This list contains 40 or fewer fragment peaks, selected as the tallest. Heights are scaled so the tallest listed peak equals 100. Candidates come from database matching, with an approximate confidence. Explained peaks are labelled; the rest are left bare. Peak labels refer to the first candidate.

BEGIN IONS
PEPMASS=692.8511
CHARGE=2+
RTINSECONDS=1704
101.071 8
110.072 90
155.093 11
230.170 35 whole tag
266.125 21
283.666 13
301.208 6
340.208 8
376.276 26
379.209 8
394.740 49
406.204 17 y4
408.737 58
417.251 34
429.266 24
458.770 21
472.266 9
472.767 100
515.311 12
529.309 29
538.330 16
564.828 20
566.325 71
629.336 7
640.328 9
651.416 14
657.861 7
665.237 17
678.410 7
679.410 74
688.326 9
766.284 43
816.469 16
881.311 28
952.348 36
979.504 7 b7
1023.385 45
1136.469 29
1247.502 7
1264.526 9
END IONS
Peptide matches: {"(+229.16)-SFELTGDGSSR": "60%", "other": "40%"}
Observed mass: 1383.688 Da

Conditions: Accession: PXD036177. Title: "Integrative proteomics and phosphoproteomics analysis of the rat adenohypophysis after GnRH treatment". This one is from Rattus norvegicus. Sample conditions: material: adenohypophysis; multiplexed conditions: negative control and GnRH (gonadorelin) treated. Protease for the digest: trypsin. Acquisition: HCD on Q Exactive HF.